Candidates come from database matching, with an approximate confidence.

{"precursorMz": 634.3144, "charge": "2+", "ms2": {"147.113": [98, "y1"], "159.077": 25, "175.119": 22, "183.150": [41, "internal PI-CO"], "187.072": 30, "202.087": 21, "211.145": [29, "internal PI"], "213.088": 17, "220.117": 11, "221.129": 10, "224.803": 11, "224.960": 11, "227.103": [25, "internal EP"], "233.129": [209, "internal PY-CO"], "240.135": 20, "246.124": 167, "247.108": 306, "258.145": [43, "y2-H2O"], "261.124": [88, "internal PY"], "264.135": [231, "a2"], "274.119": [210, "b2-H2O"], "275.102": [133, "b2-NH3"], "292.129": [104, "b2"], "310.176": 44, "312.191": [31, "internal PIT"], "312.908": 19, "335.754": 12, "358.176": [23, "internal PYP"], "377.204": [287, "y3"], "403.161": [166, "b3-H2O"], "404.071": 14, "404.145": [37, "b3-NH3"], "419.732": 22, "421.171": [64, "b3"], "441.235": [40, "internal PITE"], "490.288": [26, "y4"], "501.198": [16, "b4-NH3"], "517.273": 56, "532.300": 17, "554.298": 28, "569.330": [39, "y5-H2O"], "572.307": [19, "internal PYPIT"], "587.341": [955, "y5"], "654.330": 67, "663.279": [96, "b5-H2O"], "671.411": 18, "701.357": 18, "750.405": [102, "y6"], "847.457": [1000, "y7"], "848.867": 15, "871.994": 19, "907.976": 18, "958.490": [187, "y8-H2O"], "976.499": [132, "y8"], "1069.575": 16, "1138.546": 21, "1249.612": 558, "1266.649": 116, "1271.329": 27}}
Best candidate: QYEPYPITEK
Chance of being right: 0.99
Mods: none
Precursor mass error: +0.8 ppm
Bonds covered: 7 of 9
Taxon: Mus musculus
Measured neutral mass: 1266.614 Da

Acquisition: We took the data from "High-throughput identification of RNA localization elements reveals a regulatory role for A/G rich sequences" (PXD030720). The sample was sourced from Mus musculus. Digestion enzyme: trypsin. The measurements were made on Q Exactive HF. Processing: isotope clusters collapsed and converted to charge 1; other peaks left as measured.